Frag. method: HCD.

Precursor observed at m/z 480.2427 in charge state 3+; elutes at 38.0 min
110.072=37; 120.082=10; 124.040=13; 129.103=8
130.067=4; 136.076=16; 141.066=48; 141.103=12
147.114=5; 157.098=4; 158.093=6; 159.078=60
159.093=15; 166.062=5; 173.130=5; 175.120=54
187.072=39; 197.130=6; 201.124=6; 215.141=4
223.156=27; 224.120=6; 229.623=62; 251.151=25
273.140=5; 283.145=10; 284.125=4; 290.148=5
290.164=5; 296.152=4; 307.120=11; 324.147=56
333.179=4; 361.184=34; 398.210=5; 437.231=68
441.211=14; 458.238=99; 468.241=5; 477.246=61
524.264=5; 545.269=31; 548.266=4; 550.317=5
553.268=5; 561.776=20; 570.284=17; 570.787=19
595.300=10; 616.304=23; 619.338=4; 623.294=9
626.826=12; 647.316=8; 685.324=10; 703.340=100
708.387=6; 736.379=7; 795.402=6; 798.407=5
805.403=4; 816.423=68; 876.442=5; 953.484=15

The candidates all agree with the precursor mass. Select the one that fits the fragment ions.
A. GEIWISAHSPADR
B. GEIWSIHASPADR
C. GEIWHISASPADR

Choice C, GEIWHISASPADR.

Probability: 0.99
Peak identities: 175.120: y1 | 290.148: y2 | 361.184: y3 | 458.238: y4 | 229.623: y4(2+) | 545.269: y5 | 273.140: y5(2+) | 616.304: y6 | 703.340: y7 | 816.423: y8 | 953.484: y9 | 477.246: y9(2+) | 570.284: y10(2+) | 626.826: y11(2+) | 187.072: b2 | 623.294: b5 | 736.379: b6 | 158.093: y1-NH3 | 441.211: y4-NH3 | 685.324: y7-H2O | 798.407: y8-H2O | 468.241: y9-H2O(2+) | 561.776: y10-NH3(2+) | 805.403: b7-H2O | 876.442: b8-H2O | 159.078: a2 | 595.300: a5 | 708.387: a6 | 173.130: internal IS-CO | 201.124: internal IS | 223.156: internal HI-CO | 251.151: internal HI | 284.125: internal PAD | 296.152: internal WH-CO | 324.147: internal WH | 437.231: internal IWH | 524.264: internal WHIS | 550.317: internal IWHI | 110.072: imm(H) | 159.093: imm(W) | 570.787: y10(2+)+i